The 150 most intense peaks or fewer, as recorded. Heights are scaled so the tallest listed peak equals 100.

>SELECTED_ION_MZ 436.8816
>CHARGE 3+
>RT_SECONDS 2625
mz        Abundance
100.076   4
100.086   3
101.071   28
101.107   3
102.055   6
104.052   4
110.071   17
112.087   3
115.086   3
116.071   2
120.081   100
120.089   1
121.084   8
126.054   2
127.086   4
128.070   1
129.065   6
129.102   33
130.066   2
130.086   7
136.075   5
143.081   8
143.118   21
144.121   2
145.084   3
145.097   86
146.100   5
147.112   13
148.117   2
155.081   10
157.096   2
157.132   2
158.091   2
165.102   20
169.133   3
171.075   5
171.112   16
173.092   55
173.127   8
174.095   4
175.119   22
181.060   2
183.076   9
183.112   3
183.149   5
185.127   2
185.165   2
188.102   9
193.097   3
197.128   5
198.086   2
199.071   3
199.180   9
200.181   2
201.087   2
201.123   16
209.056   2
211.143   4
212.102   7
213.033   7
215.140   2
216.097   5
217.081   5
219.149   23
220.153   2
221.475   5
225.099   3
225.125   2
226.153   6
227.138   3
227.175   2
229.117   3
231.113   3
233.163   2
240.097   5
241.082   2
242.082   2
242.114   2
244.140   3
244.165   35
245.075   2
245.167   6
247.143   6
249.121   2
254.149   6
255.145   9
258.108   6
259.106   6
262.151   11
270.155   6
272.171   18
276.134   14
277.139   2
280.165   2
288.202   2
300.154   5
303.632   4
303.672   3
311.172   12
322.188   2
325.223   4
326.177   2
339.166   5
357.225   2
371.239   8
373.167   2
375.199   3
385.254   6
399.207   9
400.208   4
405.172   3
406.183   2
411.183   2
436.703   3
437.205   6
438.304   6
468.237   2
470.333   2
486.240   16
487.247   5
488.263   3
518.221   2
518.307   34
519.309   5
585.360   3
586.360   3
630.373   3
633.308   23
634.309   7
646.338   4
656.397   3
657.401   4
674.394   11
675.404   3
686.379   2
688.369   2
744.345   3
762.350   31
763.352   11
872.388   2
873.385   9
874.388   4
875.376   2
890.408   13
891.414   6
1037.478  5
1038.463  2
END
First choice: TAVFQEFSHSR, probability 99%
Calculated monoisotopic mass: 1307.6258 Da; Precursor mass error: -2.2 ppm; Bonds covered: 9 of 10; Protein match: ATP-dependent DNA helicase DDX31 (DDX31, Q9H8H2); Protein positions: 568-578; Precursor neutral mass: 1307.623 Da; Residues whose order the peaks leave open: T1-A2
Peak assignments:
m/z 101.07: Q immonium
m/z 102.06: E immonium
m/z 110.07: H immonium
m/z 112.09: R-NH3 immonium
m/z 120.08: F immonium
m/z 121.08: F immonium M+1
m/z 143.12: internal AV-CO
m/z 144.12: internal AV-CO M+1
m/z 145.10: a2
m/z 146.10: a2 M+1
m/z 155.08: b2-H2O
m/z 158.09: y1-NH3
m/z 171.11: internal AV
m/z 173.09: b2
m/z 174.10: b2 M+1
m/z 175.12: y1
m/z 219.15: internal VF-CO
m/z 220.15: internal VF-CO M+1
m/z 225.10: internal SH
m/z 244.14: y2-H2O
m/z 244.17: a3
m/z 245.17: a3 M+1
m/z 247.14: internal VF
m/z 254.15: b3-H2O
m/z 262.15: y2
m/z 276.13: internal FQ
m/z 277.14: internal FQ M+1
m/z 373.17: y6-NH3^2
m/z 375.20: internal VFQ
m/z 399.21: y3
m/z 400.21: y3 M+1
m/z 405.17: internal FQE
m/z 486.24: y4
m/z 487.25: y4 M+1
m/z 633.31: y5
m/z 634.31: y5 M+1
m/z 744.35: y6-H2O
m/z 762.35: y6
m/z 763.35: y6 M+1
m/z 872.39: y7-H2O
m/z 873.39: y7-NH3
m/z 874.39: y7-NH3 M+1
m/z 890.41: y7
m/z 891.41: y7 M+1
m/z 1037.48: y8
Apparently also in the isolation window: EAGVFVPR, charge 2, m/z 437.74; its peaks: b2 201.09, b3 258.11, y2 272.17, y3 371.24, y4 518.31, y6 674.39

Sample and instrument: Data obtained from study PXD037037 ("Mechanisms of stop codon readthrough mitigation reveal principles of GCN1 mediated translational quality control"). Organisms in this study: Caenorhabditis elegans and Homo sapiens. Protease used: trypsin. MS instrument: Q Exactive HF | fragmentation: HCD.